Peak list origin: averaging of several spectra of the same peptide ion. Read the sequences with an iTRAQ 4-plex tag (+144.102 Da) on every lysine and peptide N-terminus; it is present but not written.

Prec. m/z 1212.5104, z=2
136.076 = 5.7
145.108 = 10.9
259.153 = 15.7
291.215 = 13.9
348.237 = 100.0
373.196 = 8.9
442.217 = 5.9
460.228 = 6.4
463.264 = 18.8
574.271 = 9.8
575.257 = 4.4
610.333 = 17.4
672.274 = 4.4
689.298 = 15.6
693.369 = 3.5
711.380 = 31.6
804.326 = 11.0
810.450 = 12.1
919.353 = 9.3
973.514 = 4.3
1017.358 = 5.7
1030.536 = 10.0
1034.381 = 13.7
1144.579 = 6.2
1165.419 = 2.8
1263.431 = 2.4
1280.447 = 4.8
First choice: NNSNDDDDMDNGYVTFDGK
Certainty: very strong, 99%
Mods: only the fixed ones | Elemental formula: C93[13C]6H146N26[15N]2O41S | Theoretical neutral mass: 2423.0063 Da | Residues the ladder does not order: none
Ions assigned: 291.215 = y1, 348.237 = y2, 463.264 = y3, 610.333 = y4, 711.380 = y5, 810.450 = y6, 973.514 = y7, 1030.536 = y8, 1144.579 = y9, 259.153 = b1, 373.196 = b2, 460.228 = b3, 574.271 = b4, 689.298 = b5, 804.326 = b6, 919.353 = b7, 1034.381 = b8, 1165.419 = b9, 1280.447 = b10, 693.369 = y5-H2O, 442.217 = b3-H2O, 672.274 = b5-NH3, 1017.358 = b8-NH3, 1263.431 = b10-NH3, 136.076 = immonium Y, 145.108 = tag ion

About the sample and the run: The biological material was derived from Plasmodium falciparum. Fragmentation was carried out by HCD.